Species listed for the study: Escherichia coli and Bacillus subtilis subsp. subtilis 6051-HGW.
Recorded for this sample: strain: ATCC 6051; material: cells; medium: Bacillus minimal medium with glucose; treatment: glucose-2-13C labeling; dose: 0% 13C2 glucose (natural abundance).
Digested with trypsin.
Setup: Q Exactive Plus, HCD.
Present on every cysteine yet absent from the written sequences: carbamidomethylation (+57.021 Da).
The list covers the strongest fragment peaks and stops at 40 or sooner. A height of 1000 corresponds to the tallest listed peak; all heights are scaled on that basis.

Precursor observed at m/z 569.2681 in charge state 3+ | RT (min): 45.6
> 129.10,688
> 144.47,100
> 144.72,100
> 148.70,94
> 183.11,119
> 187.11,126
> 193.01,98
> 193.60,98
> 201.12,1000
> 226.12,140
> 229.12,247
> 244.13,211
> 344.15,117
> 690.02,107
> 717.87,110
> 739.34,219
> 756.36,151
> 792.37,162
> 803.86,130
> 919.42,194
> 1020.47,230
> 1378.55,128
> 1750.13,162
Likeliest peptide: VEDVDKTYDDLHEK [90%]
Monoisotopic mass: 1704.7843 Da
Intensity explained: 67%
Cleavages seen: 6 of 13
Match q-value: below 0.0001
Source protein: Uncharacterized protein YraH (yraH, O07918)
Position in protein: 80-93
Protein's organism: Bacillus subtilis
Assignments: a2 (201.12), y1-H2O (129.10), b2 (229.12), y8 (1020.47), y12++ (739.34), int DK (244.13), y7 (919.42), y6 (756.36), y13++ (803.86), b3 (344.15)